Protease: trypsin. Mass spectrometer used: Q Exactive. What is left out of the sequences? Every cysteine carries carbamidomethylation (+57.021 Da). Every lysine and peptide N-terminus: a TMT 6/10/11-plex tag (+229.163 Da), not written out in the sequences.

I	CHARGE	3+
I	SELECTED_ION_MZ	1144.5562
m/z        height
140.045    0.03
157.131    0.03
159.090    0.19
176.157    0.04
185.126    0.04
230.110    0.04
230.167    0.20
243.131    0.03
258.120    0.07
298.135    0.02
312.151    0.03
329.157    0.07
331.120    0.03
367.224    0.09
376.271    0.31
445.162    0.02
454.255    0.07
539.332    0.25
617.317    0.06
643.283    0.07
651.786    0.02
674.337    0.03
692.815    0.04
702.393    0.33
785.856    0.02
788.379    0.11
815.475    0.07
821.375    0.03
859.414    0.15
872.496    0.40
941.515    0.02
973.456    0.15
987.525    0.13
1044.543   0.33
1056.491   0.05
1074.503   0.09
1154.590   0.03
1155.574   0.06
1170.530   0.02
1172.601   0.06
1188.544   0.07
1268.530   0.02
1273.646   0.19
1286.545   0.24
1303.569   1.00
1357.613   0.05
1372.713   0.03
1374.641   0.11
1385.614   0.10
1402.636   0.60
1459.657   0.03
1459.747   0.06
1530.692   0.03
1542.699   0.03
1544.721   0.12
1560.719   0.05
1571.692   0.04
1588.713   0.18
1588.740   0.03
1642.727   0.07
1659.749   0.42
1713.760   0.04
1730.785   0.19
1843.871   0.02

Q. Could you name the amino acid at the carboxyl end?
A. Lysine, i.e. K.

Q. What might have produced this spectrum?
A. HSYGNANTNDVWAALESVTQGN(deam)GIYYK
Reliability: 99%
Alternatives: none

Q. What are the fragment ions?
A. 376.271 -> y1, 539.332 -> y2, 702.393 -> y3, 815.475 -> y4, 872.496 -> y5, 987.525 -> y6, 1044.543 -> y7, 1172.601 -> y8, 1273.646 -> y9, 1372.713 -> y10, 1459.747 -> y11, 367.224 -> b1, 454.255 -> b2, 617.317 -> b3, 674.337 -> b4, 788.379 -> b5, 859.414 -> b6, 973.456 -> b7, 1074.503 -> b8, 1188.544 -> b9, 1303.569 -> b10, 1402.636 -> b11, 1588.713 -> b12, 1659.749 -> b13, 1730.785 -> b14, 1843.871 -> b15, 1155.574 -> y8-17, 1056.491 -> b8-18, 1170.530 -> b9-18, 1286.545 -> b10-17, 643.283 -> b10-18^2, 1385.614 -> b11-17, 692.815 -> b11-18^2, 1571.692 -> b12-17, 785.856 -> b12-18^2, 1642.727 -> b13-17, 821.375 -> b13-18^2, 1713.760 -> b14-17, 1374.641 -> a11, 1560.719 -> a12, 157.131 -> internal-AL-28, 185.126 -> internal-AL, 230.110 -> internal-TQ, 243.131 -> internal-LE, 258.120 -> internal-WA, 329.157 -> internal-WAA, 331.120 -> internal-TND, 445.162 -> internal-NTND, 159.090 -> W immonium, 230.167 -> whole tag

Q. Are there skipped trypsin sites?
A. Count: 0.

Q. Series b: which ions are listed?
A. b1, b2, b3, b4, b5, b6, b7, b8, b9, b10, b11, b12, b13, b14 and b15.

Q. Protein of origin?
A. glutamyl aminopeptidase (NEMVEDRAFT_v1g207110, A7S5H5), residues 255 to 281.

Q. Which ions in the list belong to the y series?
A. y1, y2, y3, y4, y5, y6, y7, y8, y9, y10 and y11.